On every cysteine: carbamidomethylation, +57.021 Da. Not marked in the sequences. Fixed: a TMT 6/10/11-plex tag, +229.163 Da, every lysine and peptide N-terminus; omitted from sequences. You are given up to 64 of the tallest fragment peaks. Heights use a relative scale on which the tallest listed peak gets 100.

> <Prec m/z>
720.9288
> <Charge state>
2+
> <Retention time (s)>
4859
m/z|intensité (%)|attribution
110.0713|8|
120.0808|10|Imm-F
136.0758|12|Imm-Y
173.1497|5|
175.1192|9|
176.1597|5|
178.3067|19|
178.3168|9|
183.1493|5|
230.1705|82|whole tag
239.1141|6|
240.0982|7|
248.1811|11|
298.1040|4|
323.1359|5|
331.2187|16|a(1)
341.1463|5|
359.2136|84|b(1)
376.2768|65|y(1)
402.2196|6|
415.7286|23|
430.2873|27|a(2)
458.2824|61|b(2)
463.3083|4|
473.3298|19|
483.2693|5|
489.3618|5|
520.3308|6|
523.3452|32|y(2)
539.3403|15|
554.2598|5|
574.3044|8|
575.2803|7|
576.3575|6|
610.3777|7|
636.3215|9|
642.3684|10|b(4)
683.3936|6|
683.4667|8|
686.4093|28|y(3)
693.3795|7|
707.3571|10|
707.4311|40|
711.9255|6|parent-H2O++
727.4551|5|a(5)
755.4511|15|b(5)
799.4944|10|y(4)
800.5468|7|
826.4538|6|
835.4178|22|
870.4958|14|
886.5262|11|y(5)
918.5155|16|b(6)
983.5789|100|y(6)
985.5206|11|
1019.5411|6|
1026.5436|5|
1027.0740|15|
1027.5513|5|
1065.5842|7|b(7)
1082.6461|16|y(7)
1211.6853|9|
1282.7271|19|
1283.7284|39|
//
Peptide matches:
* EVPSLYFK (0.99)
Molecular formula: C64[13C]8H111N11[15N]2O17
Monoisotopic mass: 1439.8430 Da
Precursor error: +0.0 ppm
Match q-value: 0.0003

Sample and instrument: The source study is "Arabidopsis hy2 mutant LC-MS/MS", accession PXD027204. Material from Arabidopsis thaliana was analysed. Conditions of this sample: strain: Col-4; material: seedlings; genotype: wild type; medium: half-strength Murashige and Skoog, 1% sucrose, agar; fraction: 5. Peptides were generated by digestion with trypsin. The instrument in this experiment was Orbitrap Fusion Lumos; ions were fragmented by HCD.